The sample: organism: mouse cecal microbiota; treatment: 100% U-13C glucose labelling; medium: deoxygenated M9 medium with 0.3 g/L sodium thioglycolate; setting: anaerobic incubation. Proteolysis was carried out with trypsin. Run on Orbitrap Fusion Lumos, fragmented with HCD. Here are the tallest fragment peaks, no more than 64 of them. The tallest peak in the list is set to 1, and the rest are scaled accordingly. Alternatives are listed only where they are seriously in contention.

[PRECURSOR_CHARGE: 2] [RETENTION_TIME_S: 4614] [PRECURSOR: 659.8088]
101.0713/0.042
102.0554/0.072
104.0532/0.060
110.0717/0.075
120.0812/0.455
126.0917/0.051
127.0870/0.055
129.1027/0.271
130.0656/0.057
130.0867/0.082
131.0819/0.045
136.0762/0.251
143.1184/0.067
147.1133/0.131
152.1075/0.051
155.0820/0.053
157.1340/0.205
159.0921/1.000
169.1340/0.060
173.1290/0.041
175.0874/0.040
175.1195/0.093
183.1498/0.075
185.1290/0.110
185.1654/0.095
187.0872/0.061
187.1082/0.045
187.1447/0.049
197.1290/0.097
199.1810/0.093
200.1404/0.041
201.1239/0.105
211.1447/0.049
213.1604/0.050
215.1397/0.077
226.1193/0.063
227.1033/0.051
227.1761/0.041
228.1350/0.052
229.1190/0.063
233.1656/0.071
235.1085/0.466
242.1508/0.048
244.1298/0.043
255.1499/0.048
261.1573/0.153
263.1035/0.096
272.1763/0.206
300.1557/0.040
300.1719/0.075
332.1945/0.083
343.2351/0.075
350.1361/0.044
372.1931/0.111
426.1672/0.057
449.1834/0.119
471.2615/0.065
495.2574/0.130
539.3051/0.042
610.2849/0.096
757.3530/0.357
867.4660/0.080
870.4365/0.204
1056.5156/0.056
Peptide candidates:
#1 DFWIFDYANK	confident, 99%
Chemical formula: C65H83N13O17
Monoisotopic mass: 1317.6030 Da
Explained intensity: 60%
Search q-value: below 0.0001
Neutral mass: 1317.603 Da
Explained peaks: Imm-F at 120.0812, y1-H2O at 129.1027, y1-NH3 at 130.0867, Imm-Y at 136.0762, y1 at 147.1133, Imm-W at 159.0921, a2 at 235.1085, y2-NH3 at 244.1298, y2 at 261.1573, b2 at 263.1035, int. WI-CO at 272.1763, int. WI at 300.1719, y3 at 332.1945, int. DYA at 350.1361, int. FDY at 426.1672, b3 at 449.1834, y4 at 495.2574, y5 at 610.2849, y6 at 757.3530, y7 at 870.4365, y8 at 1056.5156